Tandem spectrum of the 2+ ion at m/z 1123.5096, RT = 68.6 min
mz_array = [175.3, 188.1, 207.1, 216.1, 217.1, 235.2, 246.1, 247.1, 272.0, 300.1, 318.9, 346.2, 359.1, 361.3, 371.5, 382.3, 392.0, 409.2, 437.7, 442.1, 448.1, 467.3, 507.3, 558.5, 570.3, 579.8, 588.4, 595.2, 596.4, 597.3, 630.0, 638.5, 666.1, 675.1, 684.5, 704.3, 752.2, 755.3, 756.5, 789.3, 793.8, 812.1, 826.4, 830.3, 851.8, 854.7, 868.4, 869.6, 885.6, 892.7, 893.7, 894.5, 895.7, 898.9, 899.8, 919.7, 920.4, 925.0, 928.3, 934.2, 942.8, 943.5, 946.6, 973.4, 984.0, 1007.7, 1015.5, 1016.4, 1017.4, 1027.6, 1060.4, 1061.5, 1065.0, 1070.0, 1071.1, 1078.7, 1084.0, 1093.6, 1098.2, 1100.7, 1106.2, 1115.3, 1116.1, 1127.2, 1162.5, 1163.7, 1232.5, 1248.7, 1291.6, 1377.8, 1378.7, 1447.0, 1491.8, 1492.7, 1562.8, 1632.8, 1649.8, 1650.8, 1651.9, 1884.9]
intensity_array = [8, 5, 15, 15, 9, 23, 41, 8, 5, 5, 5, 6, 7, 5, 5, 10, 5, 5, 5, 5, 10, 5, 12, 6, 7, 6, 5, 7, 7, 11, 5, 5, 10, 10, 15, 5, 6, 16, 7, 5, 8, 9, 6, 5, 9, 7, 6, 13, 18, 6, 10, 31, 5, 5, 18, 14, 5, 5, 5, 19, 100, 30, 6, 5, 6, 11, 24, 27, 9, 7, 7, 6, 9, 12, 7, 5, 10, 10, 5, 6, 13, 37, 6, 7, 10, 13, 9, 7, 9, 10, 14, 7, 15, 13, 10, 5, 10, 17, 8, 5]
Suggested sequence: TNFPHSANSQFFIC[Carbamidomethyl]FSDAR (0.99)
Modifications: carbamidomethylation on C14
Chemical formula: C100H140N28O30S
Calculated mass: 2245.0011 Da
Precursor mass error: +1.6 ppm
Share of listed intensity explained: 38%
Backbone bonds with an ion: 13 of 18
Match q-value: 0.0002
Taxon: Methylorubrum extorquens
Stretches of unproven order: T1-N2, P4-H5, A7-N8, S9-Q10, I13-C14
Fragment assignments: 175.3 = y(1)+, 246.1 = y(2)+, 361.3 = y(3)+, 448.1 = y(4)+, 595.2 = y(5)+, 868.4 = y(7)+, 1015.5 = y(8)+, 1162.5 = y(9)+, 1377.8 = y(11)+, 1562.8 = y(13)+, 1649.8 = y(14)+, 942.8 = y(16)++, 1016.4 = y(17)++, 216.1 = b(2)+, 597.3 = b(5)+, 684.5 = b(6)+, 869.6 = b(8)+, 1378.7 = b(12)+, 943.5 = b(16)++, 1632.8 = y(14)-NH3+, 346.2 = b(3)-NH3+, 442.1 = b(4)-H2O+, 188.1 = a(2)+, 755.3 = y(6)+ or b(7)+, 1491.8 = y(12)+ or b(13)+

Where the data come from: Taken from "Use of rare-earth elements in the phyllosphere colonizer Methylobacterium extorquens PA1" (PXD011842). Sampled organism(s): Methylorubrum extorquens PA1. Sample details: strain: PA1; material: bacterial cells. Digested with trypsin. For these measurements the instrument was Orbitrap Fusion and fragmentation was done by HCD. Fragments were measured at unit resolution, so match them within 0.5 m/z.